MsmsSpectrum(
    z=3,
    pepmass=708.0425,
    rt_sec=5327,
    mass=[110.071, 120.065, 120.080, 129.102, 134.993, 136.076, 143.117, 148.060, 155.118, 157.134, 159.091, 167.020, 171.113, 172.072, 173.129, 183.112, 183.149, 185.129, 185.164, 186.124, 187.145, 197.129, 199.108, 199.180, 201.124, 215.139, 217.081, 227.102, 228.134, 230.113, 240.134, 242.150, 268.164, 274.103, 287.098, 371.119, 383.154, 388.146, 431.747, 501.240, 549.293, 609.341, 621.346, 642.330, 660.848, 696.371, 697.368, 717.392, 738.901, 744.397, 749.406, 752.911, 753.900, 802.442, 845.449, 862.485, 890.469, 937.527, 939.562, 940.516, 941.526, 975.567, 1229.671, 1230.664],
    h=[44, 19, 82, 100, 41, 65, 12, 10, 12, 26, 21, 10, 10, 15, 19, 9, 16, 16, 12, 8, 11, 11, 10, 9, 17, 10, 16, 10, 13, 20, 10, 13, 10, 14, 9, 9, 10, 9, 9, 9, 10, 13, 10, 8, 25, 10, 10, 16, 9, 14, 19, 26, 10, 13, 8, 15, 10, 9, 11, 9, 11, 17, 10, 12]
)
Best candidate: HAKGNLQLLQNCLAVLNGDT
Confidence in the match: high
Mods: none
Calculated mass: 2121.1001 Da
Precursor error: +2.6 ppm
Protein: Sorting nexin-6 (SNX6, Q9UNH7)
Protein's organism: Homo sapiens
Observed mass: 2121.106 Da
Annotated peaks: 110.07 [H immonium], 120.07 [y1], 217.08 [y2-18], 274.10 [y3-18], 287.10 [NGD internal], 388.15 [y4-18], 431.75 [b8^2+], 501.24 [y5-18], 609.34 [b11^2+], 621.35 [b6], 660.85 [b12^2+], 717.39 [b13^2+], 744.40 [b14-17^2+], 749.41 [b7], 752.91 [b14^2+], 802.44 [y8], 845.45 [b8-17], 862.49 [b8], 975.57 [b9]

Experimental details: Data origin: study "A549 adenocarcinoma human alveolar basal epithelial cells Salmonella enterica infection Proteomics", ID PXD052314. Organisms in this study: Escherichia coli and Homo sapiens. Conditions of this sample: strain: A549; material: cells. Digestion enzyme: none used. MS instrument: Orbitrap Exploris 480 | fragmentation: HCD.